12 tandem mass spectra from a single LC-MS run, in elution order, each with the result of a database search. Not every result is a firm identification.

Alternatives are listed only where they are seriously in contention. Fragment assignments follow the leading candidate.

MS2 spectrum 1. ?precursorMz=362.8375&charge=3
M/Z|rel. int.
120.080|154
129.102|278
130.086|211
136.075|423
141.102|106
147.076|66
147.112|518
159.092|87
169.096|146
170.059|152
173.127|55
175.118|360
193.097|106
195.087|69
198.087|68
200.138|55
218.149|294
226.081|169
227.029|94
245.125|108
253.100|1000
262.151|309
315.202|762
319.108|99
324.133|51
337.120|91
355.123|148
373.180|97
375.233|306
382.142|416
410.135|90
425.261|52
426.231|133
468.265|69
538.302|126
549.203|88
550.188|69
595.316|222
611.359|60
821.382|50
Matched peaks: y1 +R (175.118); y2 +S (262.151); y3 +I (375.233); y4 +Y (538.302); y5 +G (595.316); b2 +QD(-18.01) (226.081); b3 +E (355.123); b5 +HG (549.203); y2-17 (245.125); a2 (198.087); imm. Y (136.075)
Sequence: QD(-18.01)EHGYISR (about even); else QDE(-18.01)HGYISR (less likely)
Neutral mass: 1085.491 Da

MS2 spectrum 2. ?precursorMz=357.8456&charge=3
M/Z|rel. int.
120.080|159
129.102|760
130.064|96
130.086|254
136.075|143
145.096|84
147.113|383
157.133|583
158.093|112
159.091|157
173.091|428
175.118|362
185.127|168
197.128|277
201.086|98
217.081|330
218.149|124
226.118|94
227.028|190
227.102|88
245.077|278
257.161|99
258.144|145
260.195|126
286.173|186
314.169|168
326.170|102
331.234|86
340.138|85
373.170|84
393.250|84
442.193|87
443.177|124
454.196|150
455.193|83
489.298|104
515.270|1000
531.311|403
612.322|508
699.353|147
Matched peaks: y1 +R (175.118); y4 +AT(-18.01)W (515.270); y5 +P (612.322); y6 +S (699.353); b3 +KDE (373.170); y1-17 (158.093); b2-18 (226.118); b2-17 (227.102); b4-18 (442.193); b4-17 (443.177); imm. W (159.091)
Sequence: KDESPAT(-18.01)WR (highly likely)
Neutral mass: 1070.515 Da

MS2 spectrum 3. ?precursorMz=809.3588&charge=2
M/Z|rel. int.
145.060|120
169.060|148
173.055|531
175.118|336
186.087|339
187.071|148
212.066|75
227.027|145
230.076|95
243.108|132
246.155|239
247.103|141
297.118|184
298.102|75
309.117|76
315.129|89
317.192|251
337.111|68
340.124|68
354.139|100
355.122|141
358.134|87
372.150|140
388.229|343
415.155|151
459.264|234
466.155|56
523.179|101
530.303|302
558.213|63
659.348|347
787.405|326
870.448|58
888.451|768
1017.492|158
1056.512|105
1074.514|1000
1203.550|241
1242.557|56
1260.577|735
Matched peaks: y1 +R (175.118); y2 +A (246.155); y3 +A (317.192); y4 +A (388.229); y5 +A (459.264); y6 +A (530.303); y7 +E (659.348); y8 +Q (787.405); y9 +T (888.451); y10 +E (1017.492); y11 +G (1074.514); y12 +E (1203.550); y13 +G (1260.577); b1 +(+43.01)-E (173.055); b2 +G (230.076); b3 +Q (358.134); b4 +G (415.155); y11-18 (1056.512); y13-18 (1242.557); b2-18 (212.066); b3-18 (340.124); a1 (145.060); GE-18 internal (169.060); GQ internal (186.087); GE internal (187.071); GQG internal (243.108); QGE-18 internal (297.118); QGE internal (315.129); GQGE internal (372.150)
Sequence: (+43.01)-EGQGEGETQEAAAAAR (highly likely)
Neutral mass: 1616.703 Da

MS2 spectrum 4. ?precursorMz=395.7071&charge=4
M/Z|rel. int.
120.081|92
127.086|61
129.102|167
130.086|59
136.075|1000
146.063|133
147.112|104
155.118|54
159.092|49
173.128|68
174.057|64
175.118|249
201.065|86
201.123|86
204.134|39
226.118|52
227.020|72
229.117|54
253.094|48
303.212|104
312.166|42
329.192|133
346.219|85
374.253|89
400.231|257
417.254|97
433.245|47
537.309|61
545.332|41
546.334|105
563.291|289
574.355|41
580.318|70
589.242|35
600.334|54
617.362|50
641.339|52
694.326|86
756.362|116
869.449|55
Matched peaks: y1 +R (175.118); y2 +K(+43.01) (346.219); y3 +A (417.254); y4 +Y (580.318); b2 +LD (229.117); b5 +HKF (641.339); b6 +D (756.362); b7 +L (869.449); y2-17 (329.192); y3-17 (400.231); y4-17 (563.291); y5-17 (694.326); b5-18^2 (312.166); a2 (201.123); DH internal (253.094); imm. F (120.081); imm. Y (136.075)
Sequence: LDHKFDLMYAK(+43.01)R (highly likely)
Neutral mass: 1578.799 Da

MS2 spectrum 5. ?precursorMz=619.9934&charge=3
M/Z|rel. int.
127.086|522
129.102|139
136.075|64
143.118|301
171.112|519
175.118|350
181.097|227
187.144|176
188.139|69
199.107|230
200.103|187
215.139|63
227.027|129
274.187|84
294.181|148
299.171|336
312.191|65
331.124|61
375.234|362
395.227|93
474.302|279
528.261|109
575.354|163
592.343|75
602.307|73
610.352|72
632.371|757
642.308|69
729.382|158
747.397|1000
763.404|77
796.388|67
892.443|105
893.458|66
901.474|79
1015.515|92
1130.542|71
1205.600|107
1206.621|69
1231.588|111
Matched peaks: y1 +R (175.118); y2 +V (274.187); y3 +T (375.234); y4 +V (474.302); y5 +T (575.354); y6 +G (632.371); y7 +D (747.397); b2 +VA (171.112); b3 +Q (299.171); b6 +PTI (610.352); b12^2 (642.308); y7-18 (729.382); y8-17 (901.474); y9-17 (1015.515); y10-17 (1130.542); y11-17 (1231.588); b6-18 (592.343); a2 (143.118); PT-18 internal (181.097); TI-28 internal (187.144); PT internal (199.107); AQ internal (200.103); TI internal (215.139); PTI-18 internal (294.181); PTI internal (312.191); TDN internal (331.124); PTITD internal (528.261)
Sequence: VAQPTITDNK(+43.01)DGTVTVR (highly likely)
Neutral mass: 1856.958 Da

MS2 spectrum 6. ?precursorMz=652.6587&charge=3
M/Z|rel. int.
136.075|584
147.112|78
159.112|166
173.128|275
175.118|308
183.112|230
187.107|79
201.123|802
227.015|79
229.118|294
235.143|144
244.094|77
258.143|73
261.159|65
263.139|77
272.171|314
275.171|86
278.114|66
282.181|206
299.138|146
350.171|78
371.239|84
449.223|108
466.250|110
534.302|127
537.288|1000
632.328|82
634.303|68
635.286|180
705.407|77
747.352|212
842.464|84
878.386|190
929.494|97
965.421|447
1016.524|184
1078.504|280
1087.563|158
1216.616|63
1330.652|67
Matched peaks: y1 +R (175.118); y2 +P (272.171); y3 +V (371.239); y4 +Y (534.302); y5 +K(+43.01) (705.407); y6 +H (842.464); y7 +S (929.494); y8 +S (1016.524); y9 +A (1087.563); y10 +E (1216.616); y11 +N (1330.652); y12^2 +Y (747.352); b2 +IS (201.123); b2-18 (183.112); b3-18 (282.181); a2 (173.128); SV-28 internal (159.112); SV internal (187.107); VY-28 internal (235.143); NE internal (244.094); VY internal (263.139); YN internal (278.114); SVY internal (350.171); imm. Y (136.075)
Sequence: ISVYYNEASSHK(+43.01)YVPR (highly likely)
Neutral mass: 1954.954 Da

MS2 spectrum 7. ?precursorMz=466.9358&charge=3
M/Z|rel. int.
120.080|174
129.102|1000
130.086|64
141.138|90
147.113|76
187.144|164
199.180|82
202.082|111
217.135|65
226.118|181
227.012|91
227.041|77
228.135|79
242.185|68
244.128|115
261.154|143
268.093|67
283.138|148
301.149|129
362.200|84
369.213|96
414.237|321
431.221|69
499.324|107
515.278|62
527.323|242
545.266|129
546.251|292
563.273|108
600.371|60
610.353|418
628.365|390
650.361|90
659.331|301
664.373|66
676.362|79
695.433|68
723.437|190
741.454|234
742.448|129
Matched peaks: y1 +K (147.113); y2 +N (261.154); y3 +T (362.200); y5 +NS (563.273); y6 +L (676.362); b3 +KGD (301.149); b4 +I (414.237); b5 +L (527.323); b6 +T(-18.01) (610.353); b7 +L (723.437); y1-18 (129.102); y1-17 (130.086); y2-17 (244.128); y4-18 (431.221); y5-18 (545.266); y5-17 (546.251); y6-17 (659.331); b3-18 (283.138); a5 (499.324); NS internal (202.082); LN internal (228.135)
Sequence: KGDILT(-18.01)LLNSTNK (about even); else KGDILTLLNS(-18.01)TNK (less likely); else KGDILTLLNST(-18.01)NK (less likely)
Neutral mass: 1397.786 Da

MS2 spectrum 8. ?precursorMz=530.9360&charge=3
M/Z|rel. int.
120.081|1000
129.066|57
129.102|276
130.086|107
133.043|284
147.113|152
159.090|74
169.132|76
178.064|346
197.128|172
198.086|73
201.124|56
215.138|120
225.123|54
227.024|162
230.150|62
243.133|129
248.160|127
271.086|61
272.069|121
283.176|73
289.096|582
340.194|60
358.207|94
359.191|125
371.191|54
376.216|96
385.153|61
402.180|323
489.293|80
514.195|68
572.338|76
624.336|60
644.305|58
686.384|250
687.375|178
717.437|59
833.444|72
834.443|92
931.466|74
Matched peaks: nothing assigned
Sequence: no reliable match
Neutral mass: 1589.786 Da

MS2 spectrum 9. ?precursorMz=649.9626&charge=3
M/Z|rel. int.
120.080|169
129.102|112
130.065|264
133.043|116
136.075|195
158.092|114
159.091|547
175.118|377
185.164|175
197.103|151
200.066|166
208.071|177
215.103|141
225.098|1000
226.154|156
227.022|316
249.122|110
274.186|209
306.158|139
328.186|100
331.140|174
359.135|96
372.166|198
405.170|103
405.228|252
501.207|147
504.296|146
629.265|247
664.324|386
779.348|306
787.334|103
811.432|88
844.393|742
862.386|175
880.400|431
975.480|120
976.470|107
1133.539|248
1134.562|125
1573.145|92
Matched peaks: y1 +R (175.118); y2 +M (306.158); y3 +V (405.228); y4 +V (504.296); y5 +C(+57.02) (664.324); y6 +D (779.348); y7 +T (880.400); y10 +GT(-18.01)L (1133.539); b2 +SH (225.098); b3 +F (372.166); b4 +E (501.207); b5 +Q (629.265); y1-17 (158.092); y8-18 (975.480); a2 (197.103); imm. F (120.080); imm. C(cam) (133.043); imm. W (159.091)
Sequence: SHFEQWGT(-18.01)LTDC(+57.02)VVMR (about even); else SHFEQWGTLT(-18.01)DC(+57.02)VVMR (about even)
Neutral mass: 1946.866 Da

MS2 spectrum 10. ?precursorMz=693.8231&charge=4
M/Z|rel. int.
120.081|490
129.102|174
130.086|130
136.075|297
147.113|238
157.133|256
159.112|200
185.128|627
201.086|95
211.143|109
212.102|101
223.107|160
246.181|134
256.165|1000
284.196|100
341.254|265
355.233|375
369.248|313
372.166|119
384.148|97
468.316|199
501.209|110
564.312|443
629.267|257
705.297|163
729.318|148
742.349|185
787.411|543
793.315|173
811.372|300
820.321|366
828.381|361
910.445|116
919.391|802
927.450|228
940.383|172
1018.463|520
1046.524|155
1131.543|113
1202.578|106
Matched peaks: y1 +K (147.113); y2 +V (246.181); y7 (787.411); b3 +AYH (372.166); b4 +E (501.209); b5 +Q (629.267); b6 +L (742.349); y1-18 (129.102); y1-17 (130.086); b7-18 (811.372); b8-18 (910.445); imm. F (120.081); imm. Y (136.075)
Sequence: AYHEQLSVAEITNAC(+57.02)FEPANQMVK, carrying a sodium ion in place of a proton (+21.982 Da) at an undetermined site (about even)
Neutral mass: 2771.263 Da

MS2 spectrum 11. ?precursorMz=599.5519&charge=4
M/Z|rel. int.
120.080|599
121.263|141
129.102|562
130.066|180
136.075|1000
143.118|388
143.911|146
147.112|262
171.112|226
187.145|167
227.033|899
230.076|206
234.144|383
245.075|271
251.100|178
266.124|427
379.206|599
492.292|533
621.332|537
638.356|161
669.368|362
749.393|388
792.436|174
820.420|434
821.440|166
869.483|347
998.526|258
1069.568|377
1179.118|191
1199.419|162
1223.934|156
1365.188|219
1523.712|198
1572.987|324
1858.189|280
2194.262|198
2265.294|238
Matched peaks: y1 +K (147.112); y2 +S (234.144); y5 +H(+57.02)QL (669.368); y7 +TV (869.483); y8 +E (998.526); y9 +A (1069.568); b2 +HQ (266.124); b3 +I (379.206); b4 +L (492.292); b5 +E (621.332); b6 +Q (749.393); b7 +A (820.420); y1-18 (129.102); a7 (792.436); AV-28 internal (143.118); AV internal (171.112); ED internal (245.075); imm. Y (136.075)
Sequence: HQILEQAVEDYAETVH(+57.02)QLSK (more likely than not)
Neutral mass: 2394.178 Da

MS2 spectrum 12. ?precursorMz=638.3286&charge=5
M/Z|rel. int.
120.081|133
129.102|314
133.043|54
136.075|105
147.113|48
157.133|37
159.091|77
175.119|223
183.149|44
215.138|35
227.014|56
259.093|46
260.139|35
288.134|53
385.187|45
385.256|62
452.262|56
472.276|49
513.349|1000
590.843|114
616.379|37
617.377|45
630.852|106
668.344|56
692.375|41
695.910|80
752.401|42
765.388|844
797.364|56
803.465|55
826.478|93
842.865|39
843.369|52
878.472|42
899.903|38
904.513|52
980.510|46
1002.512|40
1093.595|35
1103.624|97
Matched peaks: y1 +R (175.119); y3 +PL (385.256); y4 +K (513.349); y7 +PTD (826.478); y10^2 +PTR (590.843); y12^2 +LP (695.910); b16^2 (842.865); y11-17^2 (630.852); PPTR internal (452.262); imm. C(cam) (133.043); b16^2 isotope (843.369)
Sequence: KDGNASGTTLLEALDC(+57.02)ILPPTRPTDKPLR and a potassium ion in place of a proton (+37.956 Da), position not fixed by the fragments (about even)
Neutral mass: 3186.607 Da

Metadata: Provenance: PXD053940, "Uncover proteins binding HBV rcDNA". The sample material stems from Homo sapiens. Host proteins taking part in repair of hepatitis B virus relaxed circular DNA into cccDNA were sought with an in vitro repair system. Streptavidin beads carrying biotinylated HBV rcDNA, or beads without rcDNA as control, were incubated with HepG2-NTCP-K7 cell extract, and the bound proteins were identified by mass spectrometry. Conditions of this sample: strain: HepG2-NTCP-K7; material: cell extract; time: 5 min; extract: streptavidin bead pull-down, urea elution. The proteins were cleaved with trypsin. The measurements used Orbitrap Exploris 480 as the mass spectrometer and HCD for fragmentation.